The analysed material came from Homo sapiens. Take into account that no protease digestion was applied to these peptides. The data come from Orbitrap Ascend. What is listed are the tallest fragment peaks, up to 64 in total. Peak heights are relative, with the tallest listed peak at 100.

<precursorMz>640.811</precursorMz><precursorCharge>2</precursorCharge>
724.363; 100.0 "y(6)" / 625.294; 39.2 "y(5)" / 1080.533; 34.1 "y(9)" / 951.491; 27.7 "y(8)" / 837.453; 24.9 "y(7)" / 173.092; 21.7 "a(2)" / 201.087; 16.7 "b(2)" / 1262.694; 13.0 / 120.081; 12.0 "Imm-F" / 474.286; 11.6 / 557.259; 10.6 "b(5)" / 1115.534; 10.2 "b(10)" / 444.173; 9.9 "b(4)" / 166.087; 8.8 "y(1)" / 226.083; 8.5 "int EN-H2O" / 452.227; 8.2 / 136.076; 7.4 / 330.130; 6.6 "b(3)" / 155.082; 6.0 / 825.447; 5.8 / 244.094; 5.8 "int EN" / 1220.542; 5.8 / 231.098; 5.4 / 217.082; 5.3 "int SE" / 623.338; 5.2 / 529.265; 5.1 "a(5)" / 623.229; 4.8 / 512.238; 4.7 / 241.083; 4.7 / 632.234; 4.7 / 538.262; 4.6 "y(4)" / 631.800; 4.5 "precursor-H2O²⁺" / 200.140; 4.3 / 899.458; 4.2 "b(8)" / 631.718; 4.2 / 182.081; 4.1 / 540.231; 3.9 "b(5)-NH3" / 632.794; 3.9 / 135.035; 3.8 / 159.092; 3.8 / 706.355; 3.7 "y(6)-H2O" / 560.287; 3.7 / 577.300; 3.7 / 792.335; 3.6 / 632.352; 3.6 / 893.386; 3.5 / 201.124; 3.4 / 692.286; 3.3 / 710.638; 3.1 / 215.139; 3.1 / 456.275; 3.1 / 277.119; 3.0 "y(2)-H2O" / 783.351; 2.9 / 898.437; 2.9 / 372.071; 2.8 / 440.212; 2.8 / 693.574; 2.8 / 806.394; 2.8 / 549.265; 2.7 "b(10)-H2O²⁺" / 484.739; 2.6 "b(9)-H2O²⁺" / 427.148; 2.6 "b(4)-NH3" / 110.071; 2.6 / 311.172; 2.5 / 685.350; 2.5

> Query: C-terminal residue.
Phenylalanine, written F.

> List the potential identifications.
- AEENIVSRSEF (99%)

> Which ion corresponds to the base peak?
The annotation at m/z 724.363 is y(6), which stands for the last 6 residues (VSRSEF), charge 1+.

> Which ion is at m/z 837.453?
That peak, m/z 837.453, is y(7): the last 7 residues (IVSRSEF), charge 1+.

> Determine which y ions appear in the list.
y1, y4, y5, y6, y7, y8 and y9.